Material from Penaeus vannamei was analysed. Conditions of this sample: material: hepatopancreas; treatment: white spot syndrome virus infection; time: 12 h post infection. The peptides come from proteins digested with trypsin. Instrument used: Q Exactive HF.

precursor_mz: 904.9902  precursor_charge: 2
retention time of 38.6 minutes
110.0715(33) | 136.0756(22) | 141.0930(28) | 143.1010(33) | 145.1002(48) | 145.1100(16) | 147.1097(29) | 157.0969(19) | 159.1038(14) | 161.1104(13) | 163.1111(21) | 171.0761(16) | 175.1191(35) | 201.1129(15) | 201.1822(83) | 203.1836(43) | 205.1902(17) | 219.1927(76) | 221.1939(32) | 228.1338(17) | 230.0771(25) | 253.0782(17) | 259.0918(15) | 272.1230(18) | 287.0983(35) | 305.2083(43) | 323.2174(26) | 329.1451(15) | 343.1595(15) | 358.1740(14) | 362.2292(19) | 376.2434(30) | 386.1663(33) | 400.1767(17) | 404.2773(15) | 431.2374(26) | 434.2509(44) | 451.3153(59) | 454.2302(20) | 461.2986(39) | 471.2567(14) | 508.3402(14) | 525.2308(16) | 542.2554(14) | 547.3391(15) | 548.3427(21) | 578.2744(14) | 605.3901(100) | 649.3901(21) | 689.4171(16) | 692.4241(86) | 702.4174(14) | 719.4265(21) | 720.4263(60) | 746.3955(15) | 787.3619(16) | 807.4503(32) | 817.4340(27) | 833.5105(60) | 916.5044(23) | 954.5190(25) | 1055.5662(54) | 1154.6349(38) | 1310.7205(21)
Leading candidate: INDGVGVVTFDSPGK(itraq8)
Certainty: firm
Runners-up: none
Modifications: an iTRAQ 8-plex tag on K15
Chemical formula: C73[13C]7H129N20[15N]O26
Monoisotopic mass: 1807.9623 Da
Precursor error: +2.0 ppm
Explained intensity: 31%
Identified fragments: 451.3153 (y1) | 508.3402 (y2) | 605.3901 (y3) | 692.4241 (y4) | 807.4503 (y5) | 954.5190 (y6) | 1055.5662 (y7) | 1154.6349 (y8) | 1310.7205 (y10) | 228.1338 (b2) | 343.1595 (b3) | 400.1767 (b4) | 272.1230 (int(DGV)) | 287.0983 (int(NDG)) | 329.1451 (int(DGVG)) | 386.1663 (int(NDGV))